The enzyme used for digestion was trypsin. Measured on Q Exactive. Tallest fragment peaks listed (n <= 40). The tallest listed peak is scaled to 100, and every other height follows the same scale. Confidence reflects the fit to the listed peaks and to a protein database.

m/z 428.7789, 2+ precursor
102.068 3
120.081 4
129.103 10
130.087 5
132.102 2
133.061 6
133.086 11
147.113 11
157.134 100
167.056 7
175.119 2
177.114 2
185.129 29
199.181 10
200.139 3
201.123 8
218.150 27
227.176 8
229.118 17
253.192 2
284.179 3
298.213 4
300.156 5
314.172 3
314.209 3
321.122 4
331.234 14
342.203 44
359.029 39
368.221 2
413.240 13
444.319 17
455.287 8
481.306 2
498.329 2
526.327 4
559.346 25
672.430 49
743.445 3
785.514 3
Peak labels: y1 = 147.11; y2 = 218.15; y3 = 331.23; y4 = 444.32; y5 = 559.35; y6 = 672.43; y7 = 785.51; b2 = 185.13; b3 = 298.21; b4 = 413.24; b5 = 526.33; y1-H2O = 129.10; y1-NH3 = 130.09; y2-H2O = 200.14; y2-NH3 = 201.12; y3-NH3 = 314.21; a2 = 157.13; a5 = 498.33; internal LL-CO = 199.18; internal LL = 227.18; internal LD = 229.12; internal LLD = 342.20; internal LLDL = 455.29
Peptide matches:
#1 ALLDLLAK: 50%
#2 ALIDLIAK: 50%
Leucine and isoleucine cannot be told apart here.
Observed mass: 855.543 Da